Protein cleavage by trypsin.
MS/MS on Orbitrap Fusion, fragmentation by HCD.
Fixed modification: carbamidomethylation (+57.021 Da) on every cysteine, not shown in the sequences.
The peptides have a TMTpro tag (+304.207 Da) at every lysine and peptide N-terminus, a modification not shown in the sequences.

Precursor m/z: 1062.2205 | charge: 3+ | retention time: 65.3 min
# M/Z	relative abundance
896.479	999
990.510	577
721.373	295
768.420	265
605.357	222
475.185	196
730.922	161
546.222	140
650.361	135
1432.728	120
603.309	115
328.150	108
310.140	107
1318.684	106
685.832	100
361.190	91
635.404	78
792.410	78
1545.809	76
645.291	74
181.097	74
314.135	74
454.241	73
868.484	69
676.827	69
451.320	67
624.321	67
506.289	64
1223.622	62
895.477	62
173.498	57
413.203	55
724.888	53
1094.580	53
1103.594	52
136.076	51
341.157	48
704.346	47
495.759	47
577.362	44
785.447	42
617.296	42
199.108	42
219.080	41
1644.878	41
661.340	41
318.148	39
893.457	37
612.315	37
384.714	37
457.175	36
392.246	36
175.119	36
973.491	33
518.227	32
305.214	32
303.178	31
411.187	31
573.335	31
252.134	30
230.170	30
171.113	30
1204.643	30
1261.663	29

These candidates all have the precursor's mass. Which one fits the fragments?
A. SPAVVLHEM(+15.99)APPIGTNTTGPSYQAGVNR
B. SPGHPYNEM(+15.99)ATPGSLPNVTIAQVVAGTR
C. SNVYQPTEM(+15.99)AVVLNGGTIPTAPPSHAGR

Answer: C (SNVYQPTEM(+15.99)AVVLNGGTIPTAPPSHAGR). b and y ions matched: 2 for A, 2 for B and 23 for C.

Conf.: 99%
Explained peaks: 896.48 (b(5)); 990.51 (y(10)); 721.37 (y(7)); 768.42 (b(4)); 605.36 (b(3)); 475.19 (int. PTEM(+15.99)); 546.22 (int. PTEM(+15.99)A); 1432.73 (y(15)); 328.15 (int. PTE); 310.14 (int. PTE-H2O); 1318.68 (y(14)); 361.19 (y(7) 2+); 792.41 (y(8)); 1545.81 (y(16)); 645.29 (int. PTEM(+15.99)AV); 181.10 (int. PT-H2O); 868.48 (a(5)); 624.32 (y(6)); 506.29 (b(2)); 1223.62 (b(8)); 1094.58 (b(7)); 1103.59 (y(11)); 136.08 (Y immonium); 704.35 (y(7)-NH3); 495.76 (y(10) 2+); 577.36 (a(3)); 199.11 (int. PT); 219.08 (int. M(+15.99)A); 1644.88 (y(17)); 318.15 (int. M(+15.99)AV); 893.46 (y(9)); 392.25 (b(1)); 175.12 (y(1)); 973.49 (y(10)-NH3); 305.21 (intact tag); 303.18 (y(3)); 171.11 (int. AV); 1204.64 (y(12)); 1261.66 (y(13))